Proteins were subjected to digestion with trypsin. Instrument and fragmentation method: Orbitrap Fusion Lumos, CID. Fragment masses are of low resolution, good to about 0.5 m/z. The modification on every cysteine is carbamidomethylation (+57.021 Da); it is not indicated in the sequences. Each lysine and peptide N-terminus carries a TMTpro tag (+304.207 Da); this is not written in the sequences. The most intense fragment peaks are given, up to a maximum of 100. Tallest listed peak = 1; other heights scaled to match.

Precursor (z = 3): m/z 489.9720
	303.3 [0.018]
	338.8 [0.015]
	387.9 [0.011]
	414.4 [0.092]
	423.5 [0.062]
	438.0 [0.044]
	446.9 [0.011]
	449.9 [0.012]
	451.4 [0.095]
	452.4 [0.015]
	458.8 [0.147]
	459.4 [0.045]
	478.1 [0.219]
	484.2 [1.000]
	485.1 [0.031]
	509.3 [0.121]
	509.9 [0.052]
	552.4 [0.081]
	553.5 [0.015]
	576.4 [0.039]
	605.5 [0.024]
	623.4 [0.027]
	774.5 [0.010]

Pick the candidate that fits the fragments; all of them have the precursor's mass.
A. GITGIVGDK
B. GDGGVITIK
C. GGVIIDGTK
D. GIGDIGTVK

GITGIVGDK, choice A. The number of matched b and y ions is 5 for A, 2 for B, 3 for C and 2 for D.

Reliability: fairly high, 95%
Assignments:
y1+	451.4
y3+	623.4
b3+	576.4
b6++	423.5
b8++	509.3
y6-H2O++	438.0
b6-H2O++	414.4
precursor-H2O+++	484.2
y1+ iso1	452.4